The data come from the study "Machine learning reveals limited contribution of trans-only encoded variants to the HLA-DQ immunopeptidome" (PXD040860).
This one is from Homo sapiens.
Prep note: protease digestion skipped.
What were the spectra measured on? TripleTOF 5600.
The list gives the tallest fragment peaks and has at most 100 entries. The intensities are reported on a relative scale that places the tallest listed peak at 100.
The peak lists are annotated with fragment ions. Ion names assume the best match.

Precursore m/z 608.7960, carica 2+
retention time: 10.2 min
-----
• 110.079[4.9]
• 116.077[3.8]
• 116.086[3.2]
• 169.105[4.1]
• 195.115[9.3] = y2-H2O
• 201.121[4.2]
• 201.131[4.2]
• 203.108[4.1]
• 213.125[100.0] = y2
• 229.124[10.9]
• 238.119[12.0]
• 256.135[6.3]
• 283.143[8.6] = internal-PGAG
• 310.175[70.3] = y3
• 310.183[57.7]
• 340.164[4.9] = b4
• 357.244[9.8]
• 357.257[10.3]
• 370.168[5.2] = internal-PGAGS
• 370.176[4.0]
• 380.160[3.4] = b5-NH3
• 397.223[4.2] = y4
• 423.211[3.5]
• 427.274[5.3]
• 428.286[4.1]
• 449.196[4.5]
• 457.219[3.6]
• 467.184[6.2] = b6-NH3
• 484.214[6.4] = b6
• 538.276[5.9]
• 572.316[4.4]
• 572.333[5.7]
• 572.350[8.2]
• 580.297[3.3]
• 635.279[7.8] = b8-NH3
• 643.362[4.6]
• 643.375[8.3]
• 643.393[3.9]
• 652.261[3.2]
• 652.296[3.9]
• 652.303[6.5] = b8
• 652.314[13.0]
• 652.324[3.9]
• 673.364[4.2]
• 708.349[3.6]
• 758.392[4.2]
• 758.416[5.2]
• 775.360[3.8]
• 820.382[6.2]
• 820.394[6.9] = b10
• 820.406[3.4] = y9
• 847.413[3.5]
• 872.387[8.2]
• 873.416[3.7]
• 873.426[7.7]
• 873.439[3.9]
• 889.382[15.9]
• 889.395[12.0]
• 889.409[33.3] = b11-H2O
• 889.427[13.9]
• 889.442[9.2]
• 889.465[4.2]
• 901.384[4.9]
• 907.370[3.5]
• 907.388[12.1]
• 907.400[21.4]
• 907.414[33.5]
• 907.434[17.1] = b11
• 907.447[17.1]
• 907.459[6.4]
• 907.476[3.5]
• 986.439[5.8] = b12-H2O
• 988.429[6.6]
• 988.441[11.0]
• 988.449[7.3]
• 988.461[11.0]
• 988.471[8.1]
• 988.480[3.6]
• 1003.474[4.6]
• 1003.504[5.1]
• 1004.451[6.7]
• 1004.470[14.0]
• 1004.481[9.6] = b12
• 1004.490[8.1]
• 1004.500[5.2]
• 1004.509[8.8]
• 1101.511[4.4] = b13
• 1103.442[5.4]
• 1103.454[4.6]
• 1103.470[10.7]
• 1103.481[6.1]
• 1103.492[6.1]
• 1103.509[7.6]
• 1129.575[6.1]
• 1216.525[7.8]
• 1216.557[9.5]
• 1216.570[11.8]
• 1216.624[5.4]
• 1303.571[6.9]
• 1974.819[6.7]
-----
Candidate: NPGAGSPAPASPPP, 0.99
Monoisotopic mass: 1215.5884 Da; Precursor error: -9.0 ppm; Explained intensity: 33%; Neutral mass: 1215.577 Da